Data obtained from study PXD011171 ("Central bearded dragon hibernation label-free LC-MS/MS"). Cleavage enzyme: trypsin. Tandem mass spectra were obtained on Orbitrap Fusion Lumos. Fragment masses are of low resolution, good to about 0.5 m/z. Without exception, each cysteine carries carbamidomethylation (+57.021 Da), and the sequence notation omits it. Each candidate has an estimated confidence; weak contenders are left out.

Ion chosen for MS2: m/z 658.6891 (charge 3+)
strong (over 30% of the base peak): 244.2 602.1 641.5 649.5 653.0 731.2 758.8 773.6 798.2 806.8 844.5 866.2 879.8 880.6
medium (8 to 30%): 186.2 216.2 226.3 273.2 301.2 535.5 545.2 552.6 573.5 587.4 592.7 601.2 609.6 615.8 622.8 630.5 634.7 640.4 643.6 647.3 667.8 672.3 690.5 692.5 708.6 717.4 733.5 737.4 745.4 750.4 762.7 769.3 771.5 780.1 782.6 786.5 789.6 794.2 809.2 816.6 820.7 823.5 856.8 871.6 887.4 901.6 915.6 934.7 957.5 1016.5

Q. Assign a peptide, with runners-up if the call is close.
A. NTGIKKPDYLATVDVDPK - near certain

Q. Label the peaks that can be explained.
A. 244.2 = y2; 573.5 = y5; 672.3 = y6; 773.6 = y7; 844.5 = y8; 957.5 = y9; 731.2 = y13(2+); 879.8 = y16(2+); 216.2 = b2; 273.2 = b3; 758.8 = b14(2+); 866.2 = b16(2+); 226.3 = y2-H2O; 653.0 = precursor-H2O(3+)

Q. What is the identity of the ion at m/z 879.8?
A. The signal at m/z 879.8 corresponds to y16(2+), namely the last 16 residues (GIKKPDYLATVDVDPK), charge 2+.

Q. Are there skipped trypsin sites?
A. Yes, 1: after K5.